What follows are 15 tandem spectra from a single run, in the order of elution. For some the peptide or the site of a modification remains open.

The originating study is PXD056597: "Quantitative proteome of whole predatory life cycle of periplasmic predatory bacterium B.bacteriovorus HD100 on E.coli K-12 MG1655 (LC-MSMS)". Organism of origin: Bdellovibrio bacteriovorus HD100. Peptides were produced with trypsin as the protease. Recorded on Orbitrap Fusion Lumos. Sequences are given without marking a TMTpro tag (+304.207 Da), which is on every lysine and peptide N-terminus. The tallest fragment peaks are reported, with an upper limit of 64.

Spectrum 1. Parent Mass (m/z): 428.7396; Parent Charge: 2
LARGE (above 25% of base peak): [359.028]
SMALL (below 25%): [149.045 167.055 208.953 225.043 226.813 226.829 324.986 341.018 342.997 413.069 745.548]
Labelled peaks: -
Proposed peptide: unidentified
Precursor neutral mass: 855.465 Da

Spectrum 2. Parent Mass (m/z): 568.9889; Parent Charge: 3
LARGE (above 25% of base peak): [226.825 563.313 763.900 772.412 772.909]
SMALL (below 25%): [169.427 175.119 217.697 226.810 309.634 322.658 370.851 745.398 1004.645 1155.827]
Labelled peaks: -
Proposed peptide: unassigned
Precursor neutral mass: 1703.945 Da

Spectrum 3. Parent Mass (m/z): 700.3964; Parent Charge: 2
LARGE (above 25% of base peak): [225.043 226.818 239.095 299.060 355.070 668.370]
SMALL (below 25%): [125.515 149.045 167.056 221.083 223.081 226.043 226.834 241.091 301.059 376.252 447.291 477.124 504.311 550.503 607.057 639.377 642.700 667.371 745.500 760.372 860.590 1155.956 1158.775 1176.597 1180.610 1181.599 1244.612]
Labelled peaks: -
Proposed peptide: no peptide assigned
Precursor neutral mass: 1398.778 Da

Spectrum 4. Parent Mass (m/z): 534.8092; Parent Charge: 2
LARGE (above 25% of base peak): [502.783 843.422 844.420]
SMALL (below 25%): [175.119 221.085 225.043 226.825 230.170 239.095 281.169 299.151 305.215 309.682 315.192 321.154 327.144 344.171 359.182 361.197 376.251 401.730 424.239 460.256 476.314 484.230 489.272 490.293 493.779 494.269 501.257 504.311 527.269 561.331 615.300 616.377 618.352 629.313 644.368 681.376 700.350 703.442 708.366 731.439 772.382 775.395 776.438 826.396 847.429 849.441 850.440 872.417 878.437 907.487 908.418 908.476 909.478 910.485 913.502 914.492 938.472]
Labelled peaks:
175.119,y1+
490.293,b2+
561.331,b3+
618.352,b4+
731.439,b5+
321.154,y2-NH3+
703.442,a5+
305.215,tag ion
Proposed peptide: GQAGIYR (moderate)
Precursor neutral mass: 1067.604 Da

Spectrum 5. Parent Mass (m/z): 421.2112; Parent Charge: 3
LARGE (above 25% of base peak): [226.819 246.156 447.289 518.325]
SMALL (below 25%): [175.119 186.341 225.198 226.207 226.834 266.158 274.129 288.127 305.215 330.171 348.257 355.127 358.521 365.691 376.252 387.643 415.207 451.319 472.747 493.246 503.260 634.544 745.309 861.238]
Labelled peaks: -
Proposed peptide: not identified
Precursor neutral mass: 1260.612 Da

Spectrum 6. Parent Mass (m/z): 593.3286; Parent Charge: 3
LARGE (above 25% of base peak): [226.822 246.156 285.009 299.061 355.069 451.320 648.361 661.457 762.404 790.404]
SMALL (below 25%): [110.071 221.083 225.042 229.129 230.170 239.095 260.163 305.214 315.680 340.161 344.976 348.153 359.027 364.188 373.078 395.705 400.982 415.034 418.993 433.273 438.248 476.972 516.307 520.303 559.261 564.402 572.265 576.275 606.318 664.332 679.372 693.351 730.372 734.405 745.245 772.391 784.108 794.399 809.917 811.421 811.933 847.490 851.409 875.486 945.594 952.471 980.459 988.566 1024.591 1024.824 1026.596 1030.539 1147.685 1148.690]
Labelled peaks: -
Proposed peptide: not identified
Precursor neutral mass: 1776.964 Da

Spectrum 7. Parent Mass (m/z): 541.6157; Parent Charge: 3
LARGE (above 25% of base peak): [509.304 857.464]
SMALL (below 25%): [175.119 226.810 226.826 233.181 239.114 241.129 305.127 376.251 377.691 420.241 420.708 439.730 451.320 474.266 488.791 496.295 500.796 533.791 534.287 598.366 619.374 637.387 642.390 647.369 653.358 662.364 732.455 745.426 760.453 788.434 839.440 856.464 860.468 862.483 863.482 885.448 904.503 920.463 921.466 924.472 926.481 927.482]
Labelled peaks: -
Proposed peptide: unknown
Precursor neutral mass: 1621.825 Da

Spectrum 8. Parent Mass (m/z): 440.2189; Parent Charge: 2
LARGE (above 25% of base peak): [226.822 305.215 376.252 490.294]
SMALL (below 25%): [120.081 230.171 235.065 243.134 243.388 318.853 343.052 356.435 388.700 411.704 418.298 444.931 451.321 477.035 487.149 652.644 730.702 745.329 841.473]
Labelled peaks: -
Proposed peptide: not identified
Precursor neutral mass: 878.423 Da

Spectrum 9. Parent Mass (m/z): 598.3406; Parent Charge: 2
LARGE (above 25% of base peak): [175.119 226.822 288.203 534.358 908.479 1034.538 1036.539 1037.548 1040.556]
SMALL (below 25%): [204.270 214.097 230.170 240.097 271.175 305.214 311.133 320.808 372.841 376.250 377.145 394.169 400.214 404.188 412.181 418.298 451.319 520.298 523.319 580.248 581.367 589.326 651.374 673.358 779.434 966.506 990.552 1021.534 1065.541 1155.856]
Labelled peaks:
175.119,y1+
288.203,y2+
673.358,y5+
376.250,b1+
523.319,b2+
651.374,b3+
779.434,b4+
908.479,b5+
271.175,y2-NH3+
400.214,y3-NH3+
589.326,p-H2O++
404.188,int(FQQ)
305.214,tag ion
Proposed peptide: AFQQELR (strong)
Precursor mass error: -1.3 ppm
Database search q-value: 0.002
Organism: Bdellovibrio bacteriovorus
Precursor neutral mass: 1194.667 Da

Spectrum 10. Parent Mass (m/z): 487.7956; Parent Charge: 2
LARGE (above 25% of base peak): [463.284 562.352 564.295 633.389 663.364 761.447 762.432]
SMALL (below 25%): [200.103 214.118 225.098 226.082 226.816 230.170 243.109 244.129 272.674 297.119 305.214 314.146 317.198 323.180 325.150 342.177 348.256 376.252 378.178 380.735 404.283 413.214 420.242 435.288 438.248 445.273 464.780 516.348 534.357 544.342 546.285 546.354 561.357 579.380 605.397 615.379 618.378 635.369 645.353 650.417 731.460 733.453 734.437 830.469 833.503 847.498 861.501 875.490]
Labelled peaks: -
Proposed peptide: no confident match
Precursor neutral mass: 973.577 Da

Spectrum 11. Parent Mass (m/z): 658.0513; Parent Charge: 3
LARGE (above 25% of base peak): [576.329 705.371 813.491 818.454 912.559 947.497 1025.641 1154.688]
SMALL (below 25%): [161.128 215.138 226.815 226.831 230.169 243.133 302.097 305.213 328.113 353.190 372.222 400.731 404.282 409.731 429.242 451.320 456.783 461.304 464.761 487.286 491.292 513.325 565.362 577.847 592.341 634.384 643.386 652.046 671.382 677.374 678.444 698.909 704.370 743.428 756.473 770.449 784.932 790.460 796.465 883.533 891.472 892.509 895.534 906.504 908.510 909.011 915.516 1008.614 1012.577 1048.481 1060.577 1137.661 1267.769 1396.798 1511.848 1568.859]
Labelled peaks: -
Proposed peptide: unassigned
Precursor neutral mass: 1971.132 Da

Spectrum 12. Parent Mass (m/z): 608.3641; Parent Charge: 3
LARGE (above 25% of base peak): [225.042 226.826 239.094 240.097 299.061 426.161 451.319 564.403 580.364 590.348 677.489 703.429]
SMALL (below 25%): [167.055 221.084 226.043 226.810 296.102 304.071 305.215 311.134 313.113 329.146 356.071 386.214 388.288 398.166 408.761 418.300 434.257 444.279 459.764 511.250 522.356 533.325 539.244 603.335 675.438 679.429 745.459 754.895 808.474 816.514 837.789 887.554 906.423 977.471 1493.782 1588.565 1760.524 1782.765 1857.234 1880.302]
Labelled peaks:
451.319,y1+
580.364,y2+
679.429,y3+
808.474,y4+
434.257,b1+
533.325,b2+
590.348,b3+
703.429,b4+
816.514,b5+
887.554,b6+
459.764,y5-H2O++
675.438,a4+
311.134,int(AQE-H2O)
329.146,int(AQE)
305.215,tag ion
Proposed peptide: EVGLIAQEVEK (very strong)
Precursor mass error: +0.4 ppm
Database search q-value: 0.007
Organism: Bdellovibrio bacteriovorus
Precursor neutral mass: 1822.070 Da

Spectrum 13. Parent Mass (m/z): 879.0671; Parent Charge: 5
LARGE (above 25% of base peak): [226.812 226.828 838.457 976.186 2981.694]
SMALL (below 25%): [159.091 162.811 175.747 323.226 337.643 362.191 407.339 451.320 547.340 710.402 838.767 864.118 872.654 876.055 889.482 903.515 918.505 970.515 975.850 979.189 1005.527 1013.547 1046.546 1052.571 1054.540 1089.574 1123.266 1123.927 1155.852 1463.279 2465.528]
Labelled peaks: -
Proposed peptide: no confident match
Precursor neutral mass: 4390.299 Da

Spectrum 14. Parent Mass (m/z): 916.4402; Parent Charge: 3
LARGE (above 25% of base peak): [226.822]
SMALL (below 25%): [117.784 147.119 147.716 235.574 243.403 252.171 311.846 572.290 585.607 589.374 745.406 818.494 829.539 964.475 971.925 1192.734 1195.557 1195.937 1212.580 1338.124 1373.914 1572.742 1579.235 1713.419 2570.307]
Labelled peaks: -
Proposed peptide: no reliable match
Precursor neutral mass: 2746.299 Da

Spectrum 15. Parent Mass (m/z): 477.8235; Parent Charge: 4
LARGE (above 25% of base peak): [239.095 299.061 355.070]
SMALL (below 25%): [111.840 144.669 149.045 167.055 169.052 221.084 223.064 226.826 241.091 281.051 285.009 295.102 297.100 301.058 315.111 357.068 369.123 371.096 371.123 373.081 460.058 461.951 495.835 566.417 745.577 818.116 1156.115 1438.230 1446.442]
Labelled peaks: -
Proposed peptide: no reliable match
Precursor neutral mass: 1907.265 Da